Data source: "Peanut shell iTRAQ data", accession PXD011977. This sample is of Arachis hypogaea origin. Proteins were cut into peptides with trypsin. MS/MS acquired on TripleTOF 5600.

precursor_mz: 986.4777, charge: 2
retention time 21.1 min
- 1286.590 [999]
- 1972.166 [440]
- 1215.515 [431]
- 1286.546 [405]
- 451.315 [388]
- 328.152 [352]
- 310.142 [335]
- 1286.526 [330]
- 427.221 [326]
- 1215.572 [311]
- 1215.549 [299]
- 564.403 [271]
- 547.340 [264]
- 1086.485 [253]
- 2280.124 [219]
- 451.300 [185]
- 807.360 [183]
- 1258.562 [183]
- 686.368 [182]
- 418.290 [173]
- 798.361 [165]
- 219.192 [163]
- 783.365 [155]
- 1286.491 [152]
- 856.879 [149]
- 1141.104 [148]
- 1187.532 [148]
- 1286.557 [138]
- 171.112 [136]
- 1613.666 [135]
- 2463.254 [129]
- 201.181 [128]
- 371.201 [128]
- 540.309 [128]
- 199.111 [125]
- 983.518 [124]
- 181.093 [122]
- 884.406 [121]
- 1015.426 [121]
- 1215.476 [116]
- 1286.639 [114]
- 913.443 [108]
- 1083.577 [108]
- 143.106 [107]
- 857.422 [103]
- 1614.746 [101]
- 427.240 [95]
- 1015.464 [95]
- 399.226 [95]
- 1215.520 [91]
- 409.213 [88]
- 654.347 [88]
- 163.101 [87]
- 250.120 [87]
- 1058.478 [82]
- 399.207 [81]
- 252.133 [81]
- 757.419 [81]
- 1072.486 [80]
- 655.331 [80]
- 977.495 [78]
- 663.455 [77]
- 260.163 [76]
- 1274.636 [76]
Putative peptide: VDRPADETMAEAPTEVIGA (very strong, 99%)
Modifications: none
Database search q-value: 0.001
Measured neutral mass: 1970.941 Da
Order not shown by the fragments: V1-R3, P4-E7, P13-E15, G18-A19
Assignments:
1086.485 → b10
807.360 → b15++
1258.562 → a12
686.368 → y7
798.361 → b15-H2O++
783.365 → b7
856.879 → b16++
1187.532 → a11
1286.557 → b12
371.201 → b3
884.406 → b8
913.443 → b17++
1015.464 → b9
1215.520 → b11
757.419 → y8
260.163 → y3